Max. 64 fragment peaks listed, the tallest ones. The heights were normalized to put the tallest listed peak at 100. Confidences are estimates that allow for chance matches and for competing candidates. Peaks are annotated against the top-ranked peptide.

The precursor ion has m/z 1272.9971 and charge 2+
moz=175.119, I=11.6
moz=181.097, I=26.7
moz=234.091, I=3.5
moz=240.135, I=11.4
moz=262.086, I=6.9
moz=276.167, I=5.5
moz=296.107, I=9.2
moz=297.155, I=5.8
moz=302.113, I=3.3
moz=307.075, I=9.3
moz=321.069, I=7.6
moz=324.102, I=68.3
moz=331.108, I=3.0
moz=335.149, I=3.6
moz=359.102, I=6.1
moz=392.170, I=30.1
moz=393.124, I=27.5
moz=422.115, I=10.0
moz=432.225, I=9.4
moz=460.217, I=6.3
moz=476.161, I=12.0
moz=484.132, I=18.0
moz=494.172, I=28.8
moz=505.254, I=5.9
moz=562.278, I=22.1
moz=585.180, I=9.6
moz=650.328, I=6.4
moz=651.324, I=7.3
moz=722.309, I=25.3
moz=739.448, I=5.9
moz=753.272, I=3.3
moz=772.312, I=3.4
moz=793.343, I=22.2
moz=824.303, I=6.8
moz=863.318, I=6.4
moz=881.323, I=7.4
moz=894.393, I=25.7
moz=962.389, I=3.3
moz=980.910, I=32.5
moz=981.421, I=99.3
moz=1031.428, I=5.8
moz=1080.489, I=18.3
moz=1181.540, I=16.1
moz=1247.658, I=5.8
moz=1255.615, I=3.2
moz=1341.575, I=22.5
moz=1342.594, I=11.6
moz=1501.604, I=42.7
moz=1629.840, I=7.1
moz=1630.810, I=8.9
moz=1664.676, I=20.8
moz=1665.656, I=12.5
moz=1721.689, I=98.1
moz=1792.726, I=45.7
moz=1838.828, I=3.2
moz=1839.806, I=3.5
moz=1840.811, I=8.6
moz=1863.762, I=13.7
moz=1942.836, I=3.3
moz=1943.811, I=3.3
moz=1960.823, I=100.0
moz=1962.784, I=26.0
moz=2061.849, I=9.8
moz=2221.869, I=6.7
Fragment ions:
175.119	y1 +R
335.149	y2 +C(cam)
392.170	y3 +G
505.254	y4 +L
562.278	y5 +G
722.309	y6 +C(cam)
793.343	y7 +A
894.393	y8 +T
981.421	y9 +S
1080.489	y10 +V
1181.540	y11 +T
1341.575	y12 +C(cam)
1501.604	y13 +C(cam)
1664.676	y14 +Y
1721.689	y15 +G
1792.726	y16 +A
1863.762	y17 +A
1960.823	y18 +P
980.910	y18²⁺
2061.849	y19 +T
1031.428	y19²⁺
2221.869	y20 +C(cam)
324.102	b2 +YC(cam)
484.132	b3 +C(cam)
585.180	b4 +T
753.272	b6 +PA
824.303	b7 +A
881.323	b8 +G
1943.811	y18-NH3
863.318	b8-H2O
296.107	a2
234.091	int. C(cam)T-CO
240.135	int. PAA
262.086	int. C(cam)T
297.155	int. PAAG
321.069	int. C(cam)C(cam)
422.115	int. C(cam)C(cam)T
460.217	int. PAAGY
Proposed peptide: YC(cam)C(cam)TPAAGYC(cam)C(cam)TVSTAC(cam)GLGC(cam)R
Reliability: firm
PTMs: carbamidomethylation on C2, carbamidomethylation on C3, carbamidomethylation on C10, carbamidomethylation on C11, carbamidomethylation on C17 and carbamidomethylation on C21; Monoisotopic mass: 2543.9783 Da; Bonds covered: 20 of 21; Neutral mass: 2543.980 Da; Order not shown by the fragments: Y1-C2

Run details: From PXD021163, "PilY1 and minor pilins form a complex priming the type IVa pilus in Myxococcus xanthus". Organism: Myxococcus xanthus DK 1622. Sample details: strain: DK1622 derivative. Digestion was done with trypsin. Instrument used: Q Exactive.